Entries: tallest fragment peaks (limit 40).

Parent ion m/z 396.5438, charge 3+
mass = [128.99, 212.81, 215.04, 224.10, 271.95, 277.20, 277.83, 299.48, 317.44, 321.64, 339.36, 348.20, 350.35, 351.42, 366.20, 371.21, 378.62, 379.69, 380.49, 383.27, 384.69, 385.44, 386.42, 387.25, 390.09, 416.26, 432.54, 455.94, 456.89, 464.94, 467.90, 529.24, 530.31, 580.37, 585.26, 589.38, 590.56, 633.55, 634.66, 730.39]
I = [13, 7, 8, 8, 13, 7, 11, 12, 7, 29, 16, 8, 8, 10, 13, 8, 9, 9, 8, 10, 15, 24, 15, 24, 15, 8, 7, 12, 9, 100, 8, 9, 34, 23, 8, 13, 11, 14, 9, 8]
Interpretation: KMPTPADSGKR
ID confidence: secure
Molecular formula: C49H86N16O16S
Precursor mass error: -2.7 ppm
Intensity explained: 30%
Backbone bonds with an ion: 6 of 10
Neutral mass: 1186.610 Da
Stretches of unproven order: A6-D7, S8-R11
What each peak is: y4^2 224.10; y6^2 317.44; b7^2 371.21; y8^2 416.26; y9^2 464.94; y10^2 530.31; y7 730.39

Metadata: Material from Desulfovibrio falkowii was analysed. Cell pellets sonicated; 10 µg protein on C18 Empore stage-tip, DTT reduction, alkylation, on-tip trypsin digestion; nanoLC (Magic C18AQ) with LTQ-Orbitrap XL, label-free. Recorded for this sample: strain: G11 (DSM 7057); material: cells; medium: heterotrophic (acetate/H2/CO2/sulphate); time: late exponential phase. Digestion protease: trypsin. Spectra were acquired by CID fragmentation. Low-resolution MS/MS; allow 0.5 m/z on fragment masses.